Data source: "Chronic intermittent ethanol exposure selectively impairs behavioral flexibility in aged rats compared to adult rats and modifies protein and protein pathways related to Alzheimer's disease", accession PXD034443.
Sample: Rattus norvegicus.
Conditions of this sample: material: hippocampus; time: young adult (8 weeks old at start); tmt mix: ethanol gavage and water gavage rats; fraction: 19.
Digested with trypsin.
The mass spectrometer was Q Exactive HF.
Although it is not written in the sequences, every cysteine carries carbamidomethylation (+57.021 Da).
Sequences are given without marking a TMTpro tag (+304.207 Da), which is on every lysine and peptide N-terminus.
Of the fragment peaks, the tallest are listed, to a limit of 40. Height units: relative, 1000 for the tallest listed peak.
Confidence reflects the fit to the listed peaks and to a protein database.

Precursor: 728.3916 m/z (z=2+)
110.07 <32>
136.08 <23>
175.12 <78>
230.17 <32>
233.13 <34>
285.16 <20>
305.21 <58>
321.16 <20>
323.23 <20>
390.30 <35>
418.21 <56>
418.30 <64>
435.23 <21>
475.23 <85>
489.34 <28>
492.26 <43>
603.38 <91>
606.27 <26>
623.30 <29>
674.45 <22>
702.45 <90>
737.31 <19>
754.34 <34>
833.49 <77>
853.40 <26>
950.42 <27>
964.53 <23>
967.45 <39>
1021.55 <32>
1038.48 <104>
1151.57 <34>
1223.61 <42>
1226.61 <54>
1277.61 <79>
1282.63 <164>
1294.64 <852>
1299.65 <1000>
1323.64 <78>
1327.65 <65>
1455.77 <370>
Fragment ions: y1 = 175.12; y3 = 435.23; y4 = 492.26; y5 = 623.30; y6 = 754.34; y7 = 853.40; y8 = 967.45; y9 = 1038.48; b1 = 418.30; b2 = 489.34; b3 = 603.38; b4 = 702.45; b5 = 833.49; b6 = 964.53; b7 = 1021.55; y2-NH3 = 321.16; y3-NH3 = 418.21; y4-NH3 = 475.23; y5-NH3 = 606.27; y6-NH3 = 737.31; y8-NH3 = 950.42; a1 = 390.30; a4 = 674.45; precursor = 1455.77; ANV internal = 285.16; imm(Y) = 136.08; tag ion = 305.21
Top candidate: LANVMMGPYR [secure]
Explained intensity: 38%
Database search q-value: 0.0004
Protein match: Vinculin (Vcl, P85972)
Residues the ladder does not order: P8-Y9